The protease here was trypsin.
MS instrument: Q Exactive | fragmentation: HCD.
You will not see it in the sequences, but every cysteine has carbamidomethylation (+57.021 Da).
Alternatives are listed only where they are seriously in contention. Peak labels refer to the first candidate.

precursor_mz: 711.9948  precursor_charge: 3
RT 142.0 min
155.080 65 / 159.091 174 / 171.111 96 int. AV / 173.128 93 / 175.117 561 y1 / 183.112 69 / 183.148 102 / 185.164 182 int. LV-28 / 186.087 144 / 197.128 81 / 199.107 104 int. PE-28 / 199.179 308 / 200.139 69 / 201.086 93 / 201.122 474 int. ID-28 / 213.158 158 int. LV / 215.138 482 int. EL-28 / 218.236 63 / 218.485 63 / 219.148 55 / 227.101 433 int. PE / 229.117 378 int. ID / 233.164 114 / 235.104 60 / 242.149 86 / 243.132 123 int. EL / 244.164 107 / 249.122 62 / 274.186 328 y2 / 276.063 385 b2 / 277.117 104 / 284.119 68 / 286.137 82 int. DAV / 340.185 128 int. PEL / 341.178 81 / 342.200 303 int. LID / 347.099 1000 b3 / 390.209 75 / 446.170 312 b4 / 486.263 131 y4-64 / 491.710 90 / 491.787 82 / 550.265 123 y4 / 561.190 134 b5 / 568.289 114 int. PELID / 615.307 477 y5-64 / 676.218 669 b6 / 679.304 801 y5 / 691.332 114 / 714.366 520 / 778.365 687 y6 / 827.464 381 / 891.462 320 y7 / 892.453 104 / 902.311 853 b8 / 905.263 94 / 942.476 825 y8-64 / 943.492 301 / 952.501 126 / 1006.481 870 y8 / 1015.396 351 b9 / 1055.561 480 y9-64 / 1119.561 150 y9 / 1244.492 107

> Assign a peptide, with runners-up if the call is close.
CDAVDDPELIDLVEM(ox)EVR
Est. probability: 0.99